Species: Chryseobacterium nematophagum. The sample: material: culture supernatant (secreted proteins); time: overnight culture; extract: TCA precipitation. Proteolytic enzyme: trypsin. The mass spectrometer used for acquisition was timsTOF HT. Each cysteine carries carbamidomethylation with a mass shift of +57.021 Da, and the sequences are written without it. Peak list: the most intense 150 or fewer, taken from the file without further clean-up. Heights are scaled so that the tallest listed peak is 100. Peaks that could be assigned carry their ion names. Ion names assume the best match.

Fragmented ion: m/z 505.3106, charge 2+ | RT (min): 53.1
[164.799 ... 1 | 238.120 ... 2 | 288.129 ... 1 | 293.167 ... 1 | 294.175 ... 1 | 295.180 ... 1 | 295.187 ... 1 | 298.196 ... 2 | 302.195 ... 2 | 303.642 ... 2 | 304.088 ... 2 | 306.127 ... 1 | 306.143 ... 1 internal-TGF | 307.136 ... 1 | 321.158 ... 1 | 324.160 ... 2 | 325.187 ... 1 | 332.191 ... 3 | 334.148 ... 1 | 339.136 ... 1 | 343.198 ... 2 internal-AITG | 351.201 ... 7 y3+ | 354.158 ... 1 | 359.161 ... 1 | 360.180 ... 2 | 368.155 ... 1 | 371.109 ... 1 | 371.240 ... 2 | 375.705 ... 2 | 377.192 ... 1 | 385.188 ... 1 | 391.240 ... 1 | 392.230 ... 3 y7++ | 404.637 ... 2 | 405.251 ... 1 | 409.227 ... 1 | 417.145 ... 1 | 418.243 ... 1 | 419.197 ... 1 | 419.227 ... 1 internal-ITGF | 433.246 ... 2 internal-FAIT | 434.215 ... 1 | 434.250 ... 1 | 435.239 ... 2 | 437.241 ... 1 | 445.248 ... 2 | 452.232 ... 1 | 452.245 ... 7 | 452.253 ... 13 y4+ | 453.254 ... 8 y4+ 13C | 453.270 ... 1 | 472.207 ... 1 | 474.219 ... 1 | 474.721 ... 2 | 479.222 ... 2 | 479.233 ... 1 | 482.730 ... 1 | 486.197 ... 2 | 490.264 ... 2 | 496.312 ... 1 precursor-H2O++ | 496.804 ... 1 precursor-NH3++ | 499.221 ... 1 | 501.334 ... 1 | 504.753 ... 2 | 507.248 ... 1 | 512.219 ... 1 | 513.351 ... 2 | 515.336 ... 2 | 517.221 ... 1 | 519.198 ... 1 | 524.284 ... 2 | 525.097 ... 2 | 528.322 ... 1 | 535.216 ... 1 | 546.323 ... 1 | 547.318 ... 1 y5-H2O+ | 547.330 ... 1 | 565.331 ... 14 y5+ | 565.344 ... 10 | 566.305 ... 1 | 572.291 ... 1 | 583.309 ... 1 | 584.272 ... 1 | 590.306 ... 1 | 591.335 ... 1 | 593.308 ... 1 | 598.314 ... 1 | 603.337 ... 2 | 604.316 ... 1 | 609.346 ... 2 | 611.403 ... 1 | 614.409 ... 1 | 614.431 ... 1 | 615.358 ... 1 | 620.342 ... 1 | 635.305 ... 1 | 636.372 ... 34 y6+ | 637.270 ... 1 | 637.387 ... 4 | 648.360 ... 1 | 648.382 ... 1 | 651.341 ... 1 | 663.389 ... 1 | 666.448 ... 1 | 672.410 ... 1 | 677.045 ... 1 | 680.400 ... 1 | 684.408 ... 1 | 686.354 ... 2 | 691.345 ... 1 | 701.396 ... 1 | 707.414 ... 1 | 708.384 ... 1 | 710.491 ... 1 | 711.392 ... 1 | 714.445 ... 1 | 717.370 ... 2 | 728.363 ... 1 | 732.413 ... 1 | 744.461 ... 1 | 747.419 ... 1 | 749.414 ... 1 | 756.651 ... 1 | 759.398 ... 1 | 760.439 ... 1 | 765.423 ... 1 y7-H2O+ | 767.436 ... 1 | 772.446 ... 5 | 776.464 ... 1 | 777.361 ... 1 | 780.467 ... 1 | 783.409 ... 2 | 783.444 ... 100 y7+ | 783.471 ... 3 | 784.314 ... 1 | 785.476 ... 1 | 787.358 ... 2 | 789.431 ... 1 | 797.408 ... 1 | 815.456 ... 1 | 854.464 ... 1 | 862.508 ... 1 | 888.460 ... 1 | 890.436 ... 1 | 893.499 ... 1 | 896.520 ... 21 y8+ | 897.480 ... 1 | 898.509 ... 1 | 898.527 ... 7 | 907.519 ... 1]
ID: ILFAITGFK, 99%
Mods: none
Theoretical neutral mass: 1008.6008 Da
Precursor mass error: +5.8 ppm
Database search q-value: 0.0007
Measured neutral mass: 1008.607 Da